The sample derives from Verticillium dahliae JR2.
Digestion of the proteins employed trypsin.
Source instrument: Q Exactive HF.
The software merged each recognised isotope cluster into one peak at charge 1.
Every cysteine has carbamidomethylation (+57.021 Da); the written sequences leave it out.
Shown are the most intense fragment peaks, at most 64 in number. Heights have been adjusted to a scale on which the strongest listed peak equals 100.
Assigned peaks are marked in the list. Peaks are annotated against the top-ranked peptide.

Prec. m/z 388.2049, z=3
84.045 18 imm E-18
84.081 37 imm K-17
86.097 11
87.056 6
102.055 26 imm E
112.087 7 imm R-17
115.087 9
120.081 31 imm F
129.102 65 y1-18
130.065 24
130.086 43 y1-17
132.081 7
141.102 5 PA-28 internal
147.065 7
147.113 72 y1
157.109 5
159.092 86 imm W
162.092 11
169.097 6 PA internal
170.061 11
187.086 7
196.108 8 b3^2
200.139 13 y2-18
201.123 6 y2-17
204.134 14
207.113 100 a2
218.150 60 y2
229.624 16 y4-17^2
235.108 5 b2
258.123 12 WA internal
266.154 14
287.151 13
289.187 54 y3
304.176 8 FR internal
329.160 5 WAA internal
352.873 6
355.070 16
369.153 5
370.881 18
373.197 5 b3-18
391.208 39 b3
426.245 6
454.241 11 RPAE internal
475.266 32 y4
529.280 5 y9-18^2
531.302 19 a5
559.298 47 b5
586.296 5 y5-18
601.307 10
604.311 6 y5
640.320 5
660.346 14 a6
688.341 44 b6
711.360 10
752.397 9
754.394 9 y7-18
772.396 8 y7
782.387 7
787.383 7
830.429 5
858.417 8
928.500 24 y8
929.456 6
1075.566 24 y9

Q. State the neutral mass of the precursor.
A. A neutral mass of 1161.593 Da follows from (m/z − 1.00728) × 3.

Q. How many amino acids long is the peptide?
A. 10 residues in total.

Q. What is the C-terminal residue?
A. Lysine, symbol K.

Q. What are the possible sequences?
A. SFRPAEWAAK
Conf.: 99%

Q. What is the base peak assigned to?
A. The peak at m/z 207.113 is assigned to a2, which represents the first 2 residues (SF), charge 1+, minus CO.